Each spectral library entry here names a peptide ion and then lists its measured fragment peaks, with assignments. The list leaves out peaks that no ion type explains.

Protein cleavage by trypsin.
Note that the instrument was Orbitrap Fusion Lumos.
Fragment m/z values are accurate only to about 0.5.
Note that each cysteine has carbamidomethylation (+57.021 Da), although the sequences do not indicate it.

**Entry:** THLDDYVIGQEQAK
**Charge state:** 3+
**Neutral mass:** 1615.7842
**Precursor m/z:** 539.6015
| mz | I (%) | Annotation |
| :-: | :-: | :-: |
| 110.1 | 4 | Imm-H |
| 120.1 | 11 | b2^2 |
| 129.2 | 5 | y1-H2O |
| 136.1 | 21 | Imm-Y |
| 147.2 | 5 | y1 |
| 218.2 | 6 | y2 |
| 239.2 | 15 | b2 |
| 328.3 | 6 | y3-H2O |
| 329.2 | 9 | y3-NH3 |
| 346.2 | 8 | y3 |
| 352.3 | 9 | b3 |
| 387.3 | 9 | y7^2 |
| 457.3 | 5 | y4-H2O |
| 467.3 | 6 | b4 |
| 475.3 | 13 | y4 |
| 564.3 | 7 | b5-H2O |
| 582.3 | 31 | b5 |
| 583.3 | 3 | b5+i |
| 585.3 | 4 | y5-H2O |
| 586.3 | 8 | y5-NH3 |
| 603.4 | 11 | y5 |
| 643.3 | 7 | y6-NH3 |
| 644.4 | 3 | y6-NH3+i |
| 660.4 | 100 | y6 |
| 661.3 | 15 | y6+i |
| 717.3 | 19 | a6 |
| 745.3 | 74 | b6 |
| 746.3 | 10 | b6+i |
| 773.5 | 55 | y7 |
| 774.4 | 8 | y7+i |
| 826.4 | 8 | b7-H2O |
| 844.4 | 44 | b7 |
| 845.4 | 8 | b7+i |
Estimated confidence: near certain

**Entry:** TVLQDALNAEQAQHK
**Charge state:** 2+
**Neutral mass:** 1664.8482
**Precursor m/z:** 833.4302
| mz | I (%) | Annotation |
| :-: | :-: | :-: |
| 110.1 | 29 | Imm-H |
| 129.1 | 17 | y1-H2O |
| 147.1 | 16 | y1 |
| 173.2 | 82 | a2 |
| 201.2 | 100 | b2 |
| 266.2 | 16 | y2-H2O |
| 267.1 | 19 | y2-NH3 |
| 284.2 | 33 | y2 |
| 314.3 | 16 | b3 |
| 394.3 | 12 | y3-H2O |
| 395.2 | 14 | y3-NH3 |
| 412.2 | 12 | y3 |
| 483.4 | 25 | y4 |
| 611.3 | 18 | y5 or b6-NH3 |
| 740.4 | 14 | y6 |
| 811.5 | 19 | y7 |
| 909.5 | 10 | b9-NH3 |
| 925.4 | 26 | y8 |
| 926.5 | 30 | b9 |
| 1038.6 | 15 | y9 |
| 1224.5 | 12 | y11 |
Estimated confidence: near certain

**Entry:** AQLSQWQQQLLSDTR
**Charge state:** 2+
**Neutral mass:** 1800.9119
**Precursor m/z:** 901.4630
| mz | I (%) | Annotation |
| :-: | :-: | :-: |
| 175.2 | 24 | y1 |
| 183.1 | 31 | b2-NH3 |
| 200.1 | 100 | b2 |
| 276.2 | 99 | y2 |
| 313.2 | 32 | b3 |
| 382.2 | 13 | b4-H2O |
| 391.2 | 20 | y3 |
| 400.2 | 19 | b4 |
| 478.2 | 50 | y4 |
| 479.3 | 15 | y4+i |
| 510.3 | 12 | b5-H2O |
| 591.4 | 29 | y5 |
| 704.4 | 24 | y6 |
| 714.4 | 9 | b6 |
| 832.5 | 20 | y7 |
| 943.5 | 12 | y8-NH3 |
| 960.5 | 28 | y8 |
| 1088.6 | 20 | y9 |
| 1274.6 | 13 | y10 |
Estimated confidence: near certain

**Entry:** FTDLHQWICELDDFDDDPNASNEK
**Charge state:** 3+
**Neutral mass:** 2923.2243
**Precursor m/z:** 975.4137
| mz | I (%) | Annotation |
| :-: | :-: | :-: |
| 120.2 | 81 | Imm-F |
| 147.2 | 16 | y1 |
| 276.3 | 17 | y2 |
| 380.2 | 17 | y7^2 |
| 390.3 | 20 | y3 |
| 477.3 | 47 | y4 or b4 |
| 548.2 | 26 | y5 |
| 614.2 | 22 | b5 |
| 662.4 | 14 | y6 |
| 666.1 | 16 | b10^2 |
| 741.4 | 20 | y13^2 or y7-H2O |
| 742.3 | 47 | b6 |
| 743.3 | 29 | b6+i |
| 759.4 | 100 | y7 |
| 760.4 | 56 | y7+i |
| 874.4 | 23 | y8 |
| 928.5 | 42 | b7 |
| 929.4 | 25 | b7+i |
| 989.4 | 25 | y9 |
| 1041.5 | 22 | b8 |
| 1104.4 | 22 | y10 |
| 1105.4 | 17 | y10+i |
Estimated confidence: near certain